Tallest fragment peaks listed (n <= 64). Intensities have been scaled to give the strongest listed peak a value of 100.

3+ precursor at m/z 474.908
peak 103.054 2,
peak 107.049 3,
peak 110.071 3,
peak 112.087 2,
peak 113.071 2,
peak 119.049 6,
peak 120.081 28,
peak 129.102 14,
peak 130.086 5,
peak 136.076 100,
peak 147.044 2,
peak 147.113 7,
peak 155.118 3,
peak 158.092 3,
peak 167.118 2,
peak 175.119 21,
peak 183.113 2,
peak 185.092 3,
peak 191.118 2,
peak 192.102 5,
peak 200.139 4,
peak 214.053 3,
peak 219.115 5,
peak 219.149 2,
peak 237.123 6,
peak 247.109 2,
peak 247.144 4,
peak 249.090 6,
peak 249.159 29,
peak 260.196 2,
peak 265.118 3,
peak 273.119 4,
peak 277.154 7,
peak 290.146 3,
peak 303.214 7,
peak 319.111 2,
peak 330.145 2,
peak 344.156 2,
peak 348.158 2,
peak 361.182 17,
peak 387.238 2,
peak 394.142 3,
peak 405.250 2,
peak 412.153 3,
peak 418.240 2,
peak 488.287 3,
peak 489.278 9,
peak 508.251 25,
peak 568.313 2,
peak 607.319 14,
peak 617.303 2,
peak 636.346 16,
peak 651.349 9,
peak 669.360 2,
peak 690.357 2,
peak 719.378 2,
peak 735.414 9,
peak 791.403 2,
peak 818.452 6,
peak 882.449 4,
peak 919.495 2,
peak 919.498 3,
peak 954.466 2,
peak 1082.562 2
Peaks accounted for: 175.12 (y_1) | 290.15 (y_2) | 361.18 (y_3) | 508.25 (y_4) | 607.32 (y_5) | 405.25 (b_3) | 568.31 (b_4) | 669.36 (b_5) | 158.09 (y_1-NH3) | 273.12 (y_2-NH3) | 344.16 (y_3-NH3) | 690.36 (y_6-CH4SO) | 791.40 (y_7-CH4SO) | 954.47 (y_8-CH4SO) | 387.24 (b_3-H2O) | 651.35 (b_5-H2O) | 219.12 (M(ox)V-CO internal) | 219.15 (VF-CO internal) | 237.12 (YT-CO internal) | 247.11 (M(ox)V internal) | 247.14 (VF internal) | 249.09 (TM(ox) internal) | 249.16 (YL-CO internal) | 265.12 (YT internal) | 277.15 (YL internal) | 348.16 (TM(ox)V internal) | 394.14 (YTM(ox)-H2O internal) | 412.15 (YTM(ox) internal) | 112.09 (imm(R-NH3)) | 120.08 (imm(F)) | 136.08 (imm(Y))
Interpretation: KYLYTM(ox)VFADR
ID confidence: near certain
Mods: oxidation on M6
Formula: C66H99N15O18S
Share of listed intensity explained: 69%
Cleavages seen: 8 of 10
Protein match: 60S ribosomal protein L38 (PF3D7_1130100, Q8II62)
Organism: Plasmodium falciparum
Measured neutral mass: 1421.702 Da
Order not shown by the fragments: K1-L3

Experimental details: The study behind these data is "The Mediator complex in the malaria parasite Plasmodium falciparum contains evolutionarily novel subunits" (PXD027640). Organism of origin: Plasmodium falciparum 3D7. The study asks whether Plasmodium falciparum has a Mediator complex. It identifies interaction partners of the conserved Mediator subunit PfMed31 by co-immunoprecipitation of HA-tagged PfMed31 from parasites, followed by mass spectrometry. Only one pull-down run is deposited. Sample conditions: strain: 3D7; genotype: PfMed31 HA-tagged; treatment: bait: PfMed31-HA. Proteins were cut into peptides with trypsin. Mass spectrometer used: Q Exactive.